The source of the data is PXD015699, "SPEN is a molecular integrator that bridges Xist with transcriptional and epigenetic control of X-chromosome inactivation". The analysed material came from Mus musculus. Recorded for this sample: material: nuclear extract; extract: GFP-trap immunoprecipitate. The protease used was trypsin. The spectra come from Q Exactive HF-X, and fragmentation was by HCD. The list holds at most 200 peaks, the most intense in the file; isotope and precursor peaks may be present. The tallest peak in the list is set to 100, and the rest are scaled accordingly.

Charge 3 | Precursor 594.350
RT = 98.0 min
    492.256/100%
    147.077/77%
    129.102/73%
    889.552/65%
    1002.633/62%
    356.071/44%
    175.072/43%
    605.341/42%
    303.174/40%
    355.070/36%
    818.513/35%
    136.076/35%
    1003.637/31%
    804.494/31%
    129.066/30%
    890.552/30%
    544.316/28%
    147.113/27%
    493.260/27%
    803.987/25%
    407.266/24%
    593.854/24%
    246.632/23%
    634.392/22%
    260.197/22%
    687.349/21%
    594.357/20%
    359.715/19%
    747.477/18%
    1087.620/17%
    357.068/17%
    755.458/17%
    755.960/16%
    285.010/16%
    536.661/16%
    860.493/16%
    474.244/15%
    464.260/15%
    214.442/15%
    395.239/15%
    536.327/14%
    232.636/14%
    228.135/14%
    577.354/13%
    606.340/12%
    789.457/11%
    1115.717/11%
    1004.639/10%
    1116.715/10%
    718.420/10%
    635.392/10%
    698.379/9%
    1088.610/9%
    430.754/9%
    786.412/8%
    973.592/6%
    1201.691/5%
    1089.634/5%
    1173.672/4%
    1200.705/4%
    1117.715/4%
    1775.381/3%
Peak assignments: y1+ +K 147.11, y2+ +L 260.20, y3+ +F 407.27, y5+ +NI 634.39, y6+ +L 747.48, y7+ +A 818.51, y8+ +A 889.55, y9+ +L 1002.63, y10+ +I 1115.72, y14++ 755.46, y15++ +P 803.99, y15+++ 536.33, b2+ +SS 175.07, y1-H2O+ 129.10, a2+ 147.08, PGLSH internal 492.26, PGLSHI internal 605.34, PGLSH internal M+1 493.26, y15+++ M+1 536.66, PGLSHI internal M+1 606.34, y5+ M+1 635.39, y14++ M+1 755.96, y15++ M+1 804.49, y8+ M+1 890.55, y9+ M+1 1003.64, y9+ M+2 1004.64, y10+ M+1 1116.72, y10+ M+2 1117.72
Assignment: SSPGLSHILAALNIFLK
Estimated confidence: almost certain
PTMs: none
Formula: C83H137N21O22
Share of listed intensity explained: 61%
Backbone bonds with an ion: 11 of 16
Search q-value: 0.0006
Neutral mass: 1780.028 Da